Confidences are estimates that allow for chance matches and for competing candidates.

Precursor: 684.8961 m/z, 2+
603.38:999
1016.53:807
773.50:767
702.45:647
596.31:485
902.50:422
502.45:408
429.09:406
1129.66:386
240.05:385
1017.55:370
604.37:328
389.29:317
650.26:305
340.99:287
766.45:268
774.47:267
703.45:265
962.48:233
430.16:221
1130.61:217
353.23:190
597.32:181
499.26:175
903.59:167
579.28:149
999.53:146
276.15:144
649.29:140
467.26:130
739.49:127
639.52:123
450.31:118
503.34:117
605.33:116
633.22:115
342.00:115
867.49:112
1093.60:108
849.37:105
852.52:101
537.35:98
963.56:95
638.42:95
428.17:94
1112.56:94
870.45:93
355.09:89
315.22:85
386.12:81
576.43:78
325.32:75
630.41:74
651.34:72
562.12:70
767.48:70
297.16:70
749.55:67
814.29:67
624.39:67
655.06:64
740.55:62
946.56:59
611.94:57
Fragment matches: none
Putative IDs: no confident match
Precursor neutral mass: 1367.778 Da

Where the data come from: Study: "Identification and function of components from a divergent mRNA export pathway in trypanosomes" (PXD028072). Sample source (organism): Trypanosoma cruzi Dm28c. The sample: strain: Dm28c; genotype: wild type. The peptides come from proteins digested with trypsin. Data acquired on LTQ Orbitrap XL ETD. MS2 resolution: low (0.5 m/z tolerance).